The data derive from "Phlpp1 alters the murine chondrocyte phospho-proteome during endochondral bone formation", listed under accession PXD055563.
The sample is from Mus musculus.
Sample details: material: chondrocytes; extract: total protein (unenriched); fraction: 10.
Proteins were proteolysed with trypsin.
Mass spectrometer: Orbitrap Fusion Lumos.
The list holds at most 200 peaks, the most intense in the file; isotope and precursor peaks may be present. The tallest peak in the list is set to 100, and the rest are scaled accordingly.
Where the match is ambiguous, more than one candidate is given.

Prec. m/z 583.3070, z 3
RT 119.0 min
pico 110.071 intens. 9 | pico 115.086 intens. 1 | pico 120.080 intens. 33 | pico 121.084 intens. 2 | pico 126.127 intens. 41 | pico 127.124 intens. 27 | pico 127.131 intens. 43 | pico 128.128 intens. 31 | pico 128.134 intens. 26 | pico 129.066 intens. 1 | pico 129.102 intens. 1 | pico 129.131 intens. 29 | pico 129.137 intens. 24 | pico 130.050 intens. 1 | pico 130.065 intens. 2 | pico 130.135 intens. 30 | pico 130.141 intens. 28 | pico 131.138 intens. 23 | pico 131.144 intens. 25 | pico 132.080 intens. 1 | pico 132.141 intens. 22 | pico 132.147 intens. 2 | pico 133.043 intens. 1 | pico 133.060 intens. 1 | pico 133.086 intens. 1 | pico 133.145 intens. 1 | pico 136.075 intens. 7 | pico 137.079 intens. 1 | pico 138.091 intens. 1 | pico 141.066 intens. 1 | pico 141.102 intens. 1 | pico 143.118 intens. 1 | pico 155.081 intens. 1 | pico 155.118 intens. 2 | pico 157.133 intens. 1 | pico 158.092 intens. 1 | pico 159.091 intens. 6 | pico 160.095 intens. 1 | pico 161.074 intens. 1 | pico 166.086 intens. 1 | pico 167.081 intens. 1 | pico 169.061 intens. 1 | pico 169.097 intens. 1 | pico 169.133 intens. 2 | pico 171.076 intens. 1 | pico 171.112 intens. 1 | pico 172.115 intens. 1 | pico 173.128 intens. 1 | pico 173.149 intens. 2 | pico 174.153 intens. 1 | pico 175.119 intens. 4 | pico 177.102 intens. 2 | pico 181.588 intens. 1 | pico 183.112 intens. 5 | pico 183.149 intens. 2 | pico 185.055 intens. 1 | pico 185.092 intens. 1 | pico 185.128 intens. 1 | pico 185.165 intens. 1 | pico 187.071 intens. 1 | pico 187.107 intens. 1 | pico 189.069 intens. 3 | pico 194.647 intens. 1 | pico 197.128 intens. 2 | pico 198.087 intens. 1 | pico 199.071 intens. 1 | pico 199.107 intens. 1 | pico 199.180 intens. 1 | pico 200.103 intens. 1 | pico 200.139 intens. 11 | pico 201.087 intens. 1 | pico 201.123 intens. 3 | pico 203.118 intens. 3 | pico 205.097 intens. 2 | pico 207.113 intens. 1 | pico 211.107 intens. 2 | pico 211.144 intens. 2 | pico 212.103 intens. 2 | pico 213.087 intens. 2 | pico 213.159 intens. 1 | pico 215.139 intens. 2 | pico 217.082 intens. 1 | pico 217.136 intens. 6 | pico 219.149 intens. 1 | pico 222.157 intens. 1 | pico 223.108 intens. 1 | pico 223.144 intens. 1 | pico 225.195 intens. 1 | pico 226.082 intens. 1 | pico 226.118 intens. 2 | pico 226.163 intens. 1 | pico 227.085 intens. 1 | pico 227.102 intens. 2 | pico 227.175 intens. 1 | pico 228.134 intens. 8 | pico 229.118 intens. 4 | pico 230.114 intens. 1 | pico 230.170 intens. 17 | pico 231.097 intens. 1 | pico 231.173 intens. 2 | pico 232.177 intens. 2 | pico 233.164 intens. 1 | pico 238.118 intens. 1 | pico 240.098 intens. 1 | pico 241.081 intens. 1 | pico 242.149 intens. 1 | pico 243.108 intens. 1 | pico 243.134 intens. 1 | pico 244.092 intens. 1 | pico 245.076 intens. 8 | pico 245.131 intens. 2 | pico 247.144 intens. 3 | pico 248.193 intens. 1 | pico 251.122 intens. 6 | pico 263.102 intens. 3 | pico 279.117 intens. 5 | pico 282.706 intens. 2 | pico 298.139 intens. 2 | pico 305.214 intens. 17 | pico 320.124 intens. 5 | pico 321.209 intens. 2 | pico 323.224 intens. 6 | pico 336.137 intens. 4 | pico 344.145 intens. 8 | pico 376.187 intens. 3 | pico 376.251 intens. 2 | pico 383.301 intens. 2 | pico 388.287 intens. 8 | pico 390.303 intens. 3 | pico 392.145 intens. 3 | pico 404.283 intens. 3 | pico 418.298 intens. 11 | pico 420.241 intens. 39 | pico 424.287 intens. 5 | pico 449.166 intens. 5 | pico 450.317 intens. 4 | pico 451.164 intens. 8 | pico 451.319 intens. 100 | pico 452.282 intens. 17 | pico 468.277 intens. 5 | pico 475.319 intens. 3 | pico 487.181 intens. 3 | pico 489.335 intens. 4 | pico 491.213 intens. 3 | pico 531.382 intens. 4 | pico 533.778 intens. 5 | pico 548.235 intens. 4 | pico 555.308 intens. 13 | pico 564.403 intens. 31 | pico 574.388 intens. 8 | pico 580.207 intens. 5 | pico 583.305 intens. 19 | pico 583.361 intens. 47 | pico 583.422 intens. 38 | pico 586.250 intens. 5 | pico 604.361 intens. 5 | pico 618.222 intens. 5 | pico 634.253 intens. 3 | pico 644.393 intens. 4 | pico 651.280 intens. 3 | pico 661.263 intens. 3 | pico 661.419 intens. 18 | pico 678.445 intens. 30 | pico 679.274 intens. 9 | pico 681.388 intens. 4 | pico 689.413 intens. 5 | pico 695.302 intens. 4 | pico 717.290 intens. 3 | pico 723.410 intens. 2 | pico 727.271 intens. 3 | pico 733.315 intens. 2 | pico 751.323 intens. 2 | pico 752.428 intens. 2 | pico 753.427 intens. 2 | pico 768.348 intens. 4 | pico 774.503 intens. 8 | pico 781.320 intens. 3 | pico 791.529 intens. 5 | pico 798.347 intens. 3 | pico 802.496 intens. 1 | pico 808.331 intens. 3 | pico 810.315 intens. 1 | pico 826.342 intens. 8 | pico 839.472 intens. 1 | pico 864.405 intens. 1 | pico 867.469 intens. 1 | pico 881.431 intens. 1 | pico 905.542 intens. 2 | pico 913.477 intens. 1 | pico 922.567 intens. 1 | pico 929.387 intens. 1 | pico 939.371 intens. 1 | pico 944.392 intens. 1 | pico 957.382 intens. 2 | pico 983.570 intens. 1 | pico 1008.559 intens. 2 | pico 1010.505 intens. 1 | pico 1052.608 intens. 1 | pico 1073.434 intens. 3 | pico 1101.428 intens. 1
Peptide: MGFDEVFMINLK[TMTpro], very strong, 99%
Elemental formula: C74[13C]7H127N15[15N]2O21S2 | Precursor error: -1.0 ppm | Backbone bonds with an ion: 10 of 11 | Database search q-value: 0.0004 | Protein: Procollagen galactosyltransferase 1 (Colgalt1, Q8K297) | Residues: 333-344 | Taxon: Mus musculus | Measured neutral mass: 1746.899 Da | Stretches of unproven order: M1-G2
Annotation:
120.080 immonium F
121.084 immonium F isotope
126.127 tag reporter
127.124 tag reporter
127.131 tag reporter
128.128 tag reporter
128.134 tag reporter
129.131 tag reporter
129.137 tag reporter
130.135 tag reporter
130.141 tag reporter
131.138 tag reporter
131.144 tag reporter
132.141 tag reporter
132.147 tag reporter
133.145 tag reporter
161.074 a(2)+
177.102 internal GF-CO
189.069 b(2)+
200.139 internal IN-CO
201.123 internal EV-CO
205.097 internal GF
211.107 internal EV-H2O
217.082 internal DE-CO
217.136 internal MI-CO
219.149 internal VF-CO
226.163 y(1)++
228.134 internal IN
229.118 internal EV
245.076 internal DE
245.131 internal MI
247.144 internal VF
251.122 internal FM-CO
263.102 internal FD
279.117 internal FM
282.706 y(2)++
305.214 tag ion
320.124 internal GFD
336.137 b(3)+
344.145 internal DEV
376.187 internal EVF
392.145 internal FDE
449.166 internal GFDE
451.164 b(4)+
451.319 y(1)+
491.213 internal FDEV
564.403 y(2)+
580.207 b(5)+
583.305 prec+++
651.280 a(6)+
661.263 b(6)-H2O+
661.419 y(3)-NH3+
678.445 y(3)+
679.274 b(6)+
774.503 y(4)-NH3+
791.529 y(4)+
798.347 a(7)+
808.331 b(7)-H2O+
826.342 b(7)+
905.542 y(5)-NH3+
922.567 y(5)+
929.387 a(8)+
939.371 b(8)-H2O+
957.382 b(8)+
1052.608 y(6)-NH3+